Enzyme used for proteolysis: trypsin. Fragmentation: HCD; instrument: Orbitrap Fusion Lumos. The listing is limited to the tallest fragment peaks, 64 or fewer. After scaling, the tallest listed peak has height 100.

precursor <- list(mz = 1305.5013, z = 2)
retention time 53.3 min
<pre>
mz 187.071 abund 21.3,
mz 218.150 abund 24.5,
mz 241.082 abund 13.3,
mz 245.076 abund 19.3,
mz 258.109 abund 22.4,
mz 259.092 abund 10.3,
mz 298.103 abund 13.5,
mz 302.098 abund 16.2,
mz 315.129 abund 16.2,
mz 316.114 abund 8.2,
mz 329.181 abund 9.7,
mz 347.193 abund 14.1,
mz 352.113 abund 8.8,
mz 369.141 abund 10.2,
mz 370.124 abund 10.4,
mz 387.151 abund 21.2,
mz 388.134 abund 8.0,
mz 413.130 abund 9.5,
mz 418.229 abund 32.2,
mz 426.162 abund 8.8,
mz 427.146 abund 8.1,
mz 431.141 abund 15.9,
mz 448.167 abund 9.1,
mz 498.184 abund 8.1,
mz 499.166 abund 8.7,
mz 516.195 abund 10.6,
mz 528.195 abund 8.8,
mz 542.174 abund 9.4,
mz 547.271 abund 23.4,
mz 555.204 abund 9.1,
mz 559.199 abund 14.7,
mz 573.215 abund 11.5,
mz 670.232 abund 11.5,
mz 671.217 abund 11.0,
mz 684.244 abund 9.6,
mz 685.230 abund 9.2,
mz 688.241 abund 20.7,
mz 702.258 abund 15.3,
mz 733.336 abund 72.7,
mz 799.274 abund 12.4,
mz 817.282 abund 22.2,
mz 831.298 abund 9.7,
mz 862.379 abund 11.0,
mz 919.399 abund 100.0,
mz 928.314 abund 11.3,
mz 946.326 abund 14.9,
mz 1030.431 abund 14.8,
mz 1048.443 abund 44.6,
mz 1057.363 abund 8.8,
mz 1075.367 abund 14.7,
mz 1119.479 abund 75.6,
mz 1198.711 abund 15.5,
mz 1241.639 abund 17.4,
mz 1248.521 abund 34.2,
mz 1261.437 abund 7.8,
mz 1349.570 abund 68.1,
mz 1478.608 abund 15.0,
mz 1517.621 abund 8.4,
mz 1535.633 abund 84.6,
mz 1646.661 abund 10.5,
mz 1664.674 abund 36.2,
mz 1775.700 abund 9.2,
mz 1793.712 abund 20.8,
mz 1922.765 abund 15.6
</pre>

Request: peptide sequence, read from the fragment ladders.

Precursor m/z 1305.5013, charge 2+, neutral mass 2608.988 Da.

The y-ion series, read from the C-terminus, with a start of 19.018 (water plus a proton):
y2 218.150: +199.132 = a gap that fits A + K (order open)
y3 347.193: +129.043 = E
y4 418.229: +71.036 = A
y5 547.271: +129.042 = E
y? 733.336: +186.065 = a gap that fits W, or A + D, or E + G (order open)
y? 862.379: +129.043 = E
y? 919.399: +57.020 = G
y? 1048.443: +129.044 = E
y? 1119.479: +71.036 = A
y? 1248.521: +129.042 = E
y? 1349.570: +101.049 = T
y? 1478.608: +129.038 = E
y? 1535.633: +57.025 = G
y? 1664.674: +129.041 = E
y? 1793.712: +129.038 = E
y? 1922.765: +129.053 = E
The last y ion falls 687.23 short of MH+, which corresponds to a stretch that the mass alone does not identify

Stepping through the b ions from the N-terminus, beginning from a proton (1.007):
b2 245.076: +244.069 = a gap that fits D + E, or M(+15.99) + P (order open)
b3 302.098: +57.022 = G
b4 431.141: +129.043 = E
b5 559.199: +128.058 = Q
b6 688.241: +129.042 = E
b7 817.282: +129.041 = E
b8 946.326: +129.044 = E
b9 1075.367: +129.041 = E
b? 1261.437: +186.070 = a gap that fits W, or A + D, or E + G (order open)

What the steps support is (244.069 Da)GEQEEEEGETEAEGE(186.065 Da)EAE(199.132 Da); they leave the rest open.

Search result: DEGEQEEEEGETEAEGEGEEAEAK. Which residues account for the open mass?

244.069: DE, 244.070 by calculation
186.065: GE, 186.064 by calculation
199.132: AK, 199.132 by calculation
Peptide mass: 2608.990 Da (calculated).

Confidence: 0.99
Peak labels: 218.150 [y2 +AK] | 347.193 [y3 +E] | 418.229 [y4 +A] | 547.271 [y5 +E] | 733.336 [y7 +GE] | 862.379 [y8 +E] | 919.399 [y9 +G] | 1048.443 [y10 +E] | 1119.479 [y11 +A] | 1248.521 [y12 +E] | 1349.570 [y13 +T] | 1478.608 [y14 +E] | 1535.633 [y15 +G] | 1664.674 [y16 +E] | 1793.712 [y17 +E] | 1922.765 [y18 +E] | 245.076 [b2 +DE] | 302.098 [b3 +G] | 431.141 [b4 +E] | 559.199 [b5 +Q] | 688.241 [b6 +E] | 817.282 [b7 +E] | 946.326 [b8 +E] | 1075.367 [b9 +E] | 1261.437 [b11 +GE] | 329.181 [y3-H2O] | 1030.431 [y10-H2O] | 1517.621 [y15-H2O] | 1646.661 [y16-H2O] | 1775.700 [y17-H2O] | 413.130 [b4-H2O] | 542.174 [b5-NH3] | 670.232 [b6-H2O] | 671.217 [b6-NH3] | 799.274 [b7-H2O] | 928.314 [b8-H2O] | 1057.363 [b9-H2O] | 187.071 [int EG] | 241.082 [int EE-H2O] | 258.109 [int EQ] | 259.092 [int EE] | 298.103 [int EGE-H2O] | 315.129 [int GEQ] | 316.114 [int EGE] | 369.141 [int EQE-H2O] | 370.124 [int EEE-H2O] | 387.151 [int EQE] | 388.134 [int EEE] | 516.195 [int EQEE]